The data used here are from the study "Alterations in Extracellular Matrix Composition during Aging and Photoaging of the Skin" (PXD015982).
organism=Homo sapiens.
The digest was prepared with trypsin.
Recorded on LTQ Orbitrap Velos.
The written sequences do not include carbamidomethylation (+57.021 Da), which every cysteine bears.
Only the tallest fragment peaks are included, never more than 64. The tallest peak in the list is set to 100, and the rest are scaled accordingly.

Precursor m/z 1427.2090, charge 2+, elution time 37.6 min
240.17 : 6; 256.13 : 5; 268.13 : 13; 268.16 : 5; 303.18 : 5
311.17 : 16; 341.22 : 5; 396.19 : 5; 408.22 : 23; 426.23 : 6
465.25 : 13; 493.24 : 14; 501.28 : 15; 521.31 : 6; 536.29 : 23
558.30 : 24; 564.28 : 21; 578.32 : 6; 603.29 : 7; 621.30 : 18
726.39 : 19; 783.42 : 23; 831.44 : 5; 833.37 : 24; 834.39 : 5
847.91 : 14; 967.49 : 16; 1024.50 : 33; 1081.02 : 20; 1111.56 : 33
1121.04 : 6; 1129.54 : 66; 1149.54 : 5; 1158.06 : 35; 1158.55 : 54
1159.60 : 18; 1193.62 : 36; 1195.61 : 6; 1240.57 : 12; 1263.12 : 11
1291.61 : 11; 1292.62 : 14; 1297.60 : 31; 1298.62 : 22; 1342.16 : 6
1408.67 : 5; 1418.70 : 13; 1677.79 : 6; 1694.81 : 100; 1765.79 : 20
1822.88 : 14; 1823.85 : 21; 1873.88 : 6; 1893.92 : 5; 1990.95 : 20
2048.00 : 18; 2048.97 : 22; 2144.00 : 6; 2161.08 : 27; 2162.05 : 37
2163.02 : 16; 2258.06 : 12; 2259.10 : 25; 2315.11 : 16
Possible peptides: {"GLTGPIGPP[Oxidation]GPAGAPGDKGESGPSGPAGPTGAR": "moderate, 75%"}
Peak annotations:
240.17 : 6 "unassigned"; 256.13 : 5 "int(TGP)"; 268.13 : 13 "int(GPP[Oxidation])"; 268.16 : 5 "int(GPI)"; 303.18 : 5 "y3"
311.17 : 16 "b4-H2O"; 341.22 : 5 "unassigned"; 396.19 : 5 "int(P[Oxidation]GPAG)"; 408.22 : 23 "b5-H2O"; 426.23 : 6 "b5"
465.25 : 13 "unassigned"; 493.24 : 14 "int(PP[Oxidation]GPAG)"; 501.28 : 15 "y5"; 521.31 : 6 "b6-H2O"; 536.29 : 23 "unassigned"
558.30 : 24 "y6"; 564.28 : 21 "unassigned"; 578.32 : 6 "b7-H2O"; 603.29 : 7 "unassigned"; 621.30 : 18 "unassigned"
726.39 : 19 "y8"; 783.42 : 23 "y9"; 831.44 : 5 "unassigned"; 833.37 : 24 "unassigned"; 834.39 : 5 "unassigned"
847.91 : 14 "y19++"; 967.49 : 16 "y11"; 1024.50 : 33 "y12"; 1081.02 : 20 "y25++"; 1111.56 : 33 "y13"
1121.04 : 6 "y26-NH3++"; 1129.54 : 66 "y26++"; 1149.54 : 5 "y27-NH3++"; 1158.06 : 35 "y27++"; 1158.55 : 54 "y27++ isotope"
1159.60 : 18 "b14"; 1193.62 : 36 "unassigned"; 1195.61 : 6 "unassigned"; 1240.57 : 12 "y14"; 1263.12 : 11 "y29++"
1291.61 : 11 "unassigned"; 1292.62 : 14 "unassigned"; 1297.60 : 31 "y15"; 1298.62 : 22 "unassigned"; 1342.16 : 6 "y31++"
1408.67 : 5 "y16-NH3"; 1418.70 : 13 "parent-NH3++"; 1677.79 : 6 "y19-NH3"; 1694.81 : 100 "y19"; 1765.79 : 20 "unassigned"
1822.88 : 14 "y21"; 1823.85 : 21 "unassigned"; 1873.88 : 6 "unassigned"; 1893.92 : 5 "y22"; 1990.95 : 20 "y23"
2048.00 : 18 "y24"; 2048.97 : 22 "unassigned"; 2144.00 : 6 "y25-NH3"; 2161.08 : 27 "unassigned"; 2162.05 : 37 "unassigned"
2163.02 : 16 "unassigned"; 2258.06 : 12 "y26"; 2259.10 : 25 "unassigned"; 2315.11 : 16 "y27"